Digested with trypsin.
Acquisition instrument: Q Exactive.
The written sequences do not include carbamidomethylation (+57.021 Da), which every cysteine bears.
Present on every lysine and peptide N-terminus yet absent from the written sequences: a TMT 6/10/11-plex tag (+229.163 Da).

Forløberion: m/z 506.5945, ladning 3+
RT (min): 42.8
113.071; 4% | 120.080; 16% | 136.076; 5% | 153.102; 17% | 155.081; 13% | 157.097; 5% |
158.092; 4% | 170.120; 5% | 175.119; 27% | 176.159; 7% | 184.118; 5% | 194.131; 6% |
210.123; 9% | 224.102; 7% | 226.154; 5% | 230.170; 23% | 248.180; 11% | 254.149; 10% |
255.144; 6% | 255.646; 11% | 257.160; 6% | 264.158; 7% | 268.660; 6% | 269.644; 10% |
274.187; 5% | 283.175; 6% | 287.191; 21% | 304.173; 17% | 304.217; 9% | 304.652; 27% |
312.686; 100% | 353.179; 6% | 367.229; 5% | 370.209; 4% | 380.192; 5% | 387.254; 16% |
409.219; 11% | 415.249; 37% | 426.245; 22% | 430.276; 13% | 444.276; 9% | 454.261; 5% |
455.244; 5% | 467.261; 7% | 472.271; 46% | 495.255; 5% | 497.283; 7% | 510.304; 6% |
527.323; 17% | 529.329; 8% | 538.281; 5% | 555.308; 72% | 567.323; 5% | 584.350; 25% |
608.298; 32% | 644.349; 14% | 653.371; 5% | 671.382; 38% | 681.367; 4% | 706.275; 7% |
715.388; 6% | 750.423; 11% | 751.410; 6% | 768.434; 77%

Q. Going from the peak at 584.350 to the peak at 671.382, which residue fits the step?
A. It works out to 87.032, which fits serine (S) (residue mass 87.032).

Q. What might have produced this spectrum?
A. GQGT(ph)PPSGPGVVR
Confidence in the match: 0.99

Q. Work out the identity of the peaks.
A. 155.081 GP internal | 157.097 GV internal | 158.092 y1-NH3 | 175.119 y1 | 230.170 cleaved tag | 254.149 PGV internal | 257.160 y2-NH3 | 274.187 y2 | 287.191 b1 | 387.254 a2 | 415.249 b2 | 430.276 y4 | 444.276 a3 | 454.261 b3-H2O | 455.244 b3-NH3 | 472.271 b3 | 495.255 PSGPGV internal | 510.304 y5-NH3 | 555.308 b4-H3PO4 | 567.323 y6-NH3 | 584.350 y6 | 653.371 y7-H2O | 671.382 y7 | 750.423 y8-H2O | 751.410 y8-NH3 | 768.434 y8

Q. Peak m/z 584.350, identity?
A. The ion y6 accounts for m/z 584.350: the last 6 residues (GPGVVR), charge 1+.

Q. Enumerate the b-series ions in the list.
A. b1, b2 and b3.